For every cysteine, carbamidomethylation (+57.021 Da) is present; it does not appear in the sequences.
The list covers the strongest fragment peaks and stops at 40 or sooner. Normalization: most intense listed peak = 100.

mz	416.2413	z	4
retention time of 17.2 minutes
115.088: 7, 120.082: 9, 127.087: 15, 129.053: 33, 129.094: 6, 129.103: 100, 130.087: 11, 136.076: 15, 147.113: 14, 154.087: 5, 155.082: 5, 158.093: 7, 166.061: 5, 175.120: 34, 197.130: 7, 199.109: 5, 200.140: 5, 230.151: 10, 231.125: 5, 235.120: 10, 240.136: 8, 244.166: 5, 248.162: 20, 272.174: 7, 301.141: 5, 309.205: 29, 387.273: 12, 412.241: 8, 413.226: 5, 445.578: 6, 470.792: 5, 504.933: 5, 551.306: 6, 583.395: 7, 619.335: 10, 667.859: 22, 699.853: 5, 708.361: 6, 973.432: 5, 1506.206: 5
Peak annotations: 175.12 -> y1 | 387.27 -> y3 | 583.40 -> y5 | 470.79 -> y8^2 | 619.34 -> y10^2 | 413.23 -> y10^3 | 667.86 -> y11^2 | 445.58 -> y11^3 | 200.14 -> b2 | 158.09 -> y1-NH3
Hits:
1) KAKPHCSRNPVLVR, firm
Chemical formula: C71H124N26O18S; Precursor error: +3.2 ppm; Explained intensity: 23%; Protein: Large ribosomal subunit protein eL6 (Rpl6, P47911); Neutral mass: 1660.936 Da; Order not shown by the fragments: K1-A2, H5-C6, S7-N9, P10-V11, L12-V13

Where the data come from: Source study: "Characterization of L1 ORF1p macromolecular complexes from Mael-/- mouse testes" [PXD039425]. The biological material was derived from Mus musculus. Sample conditions: strain: C57BL/6; material: testis extract; genotype: Mael knockout; time: 3 months of age; treatment: anti-ORF1p immunoprecipitation; rnase treatment: none. The sample was digested using trypsin. Instrument and fragmentation method: Q Exactive, HCD.